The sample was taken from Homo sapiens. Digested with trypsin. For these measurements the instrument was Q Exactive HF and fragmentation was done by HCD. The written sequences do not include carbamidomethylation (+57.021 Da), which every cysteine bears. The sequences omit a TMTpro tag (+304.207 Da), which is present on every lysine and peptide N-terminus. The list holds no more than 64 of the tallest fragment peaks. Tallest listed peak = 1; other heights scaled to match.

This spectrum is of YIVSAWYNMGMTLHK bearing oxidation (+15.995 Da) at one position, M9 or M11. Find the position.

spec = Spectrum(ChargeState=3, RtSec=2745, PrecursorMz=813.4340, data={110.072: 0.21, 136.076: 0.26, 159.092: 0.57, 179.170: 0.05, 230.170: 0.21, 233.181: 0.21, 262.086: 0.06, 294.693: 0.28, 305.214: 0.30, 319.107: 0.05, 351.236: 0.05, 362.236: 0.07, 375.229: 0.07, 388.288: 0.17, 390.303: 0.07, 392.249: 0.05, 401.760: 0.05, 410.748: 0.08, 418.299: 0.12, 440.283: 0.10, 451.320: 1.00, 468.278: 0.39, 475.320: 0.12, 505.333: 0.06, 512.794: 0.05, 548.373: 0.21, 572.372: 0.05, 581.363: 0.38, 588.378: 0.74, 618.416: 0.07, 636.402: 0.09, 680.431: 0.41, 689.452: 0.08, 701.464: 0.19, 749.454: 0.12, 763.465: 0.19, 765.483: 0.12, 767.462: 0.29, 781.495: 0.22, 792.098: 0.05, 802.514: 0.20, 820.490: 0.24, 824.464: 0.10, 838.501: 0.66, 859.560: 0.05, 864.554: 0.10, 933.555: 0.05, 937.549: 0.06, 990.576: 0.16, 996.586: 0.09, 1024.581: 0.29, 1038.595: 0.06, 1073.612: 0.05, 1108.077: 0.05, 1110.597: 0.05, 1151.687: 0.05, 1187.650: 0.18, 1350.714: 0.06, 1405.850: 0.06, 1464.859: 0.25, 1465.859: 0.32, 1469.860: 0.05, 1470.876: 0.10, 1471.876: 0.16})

The modification is located at M9, i.e. YIVSAWYNM[Oxidation]GMTLHK. Checked against y5 at 933.555 and y6 at 990.576: M9 fits, no fit for M11.

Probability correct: 99%
Fragment assignments:
immonium H: 110.072
immonium Y: 136.076
immonium W: 159.092
int. NM[Oxidation]: 262.086
y2²⁺: 294.693
whole tag: 305.214
int. NM[Oxidation]G: 319.107
y3²⁺: 351.236
y4²⁺: 401.760
a1: 440.283
y1: 451.320
b1: 468.278
b2: 581.363
y2: 588.378
b3: 680.431
y3: 701.464
b4-H2O: 749.454
b4: 767.462
p-CH4SO³⁺: 792.098
y4: 802.514
b5-H2O: 820.490
b5: 838.501
y5: 933.555
y6: 990.576
a6: 996.586
b6: 1024.581
y7-CH4SO: 1073.612
b7: 1187.650
y9-CH4SO: 1350.714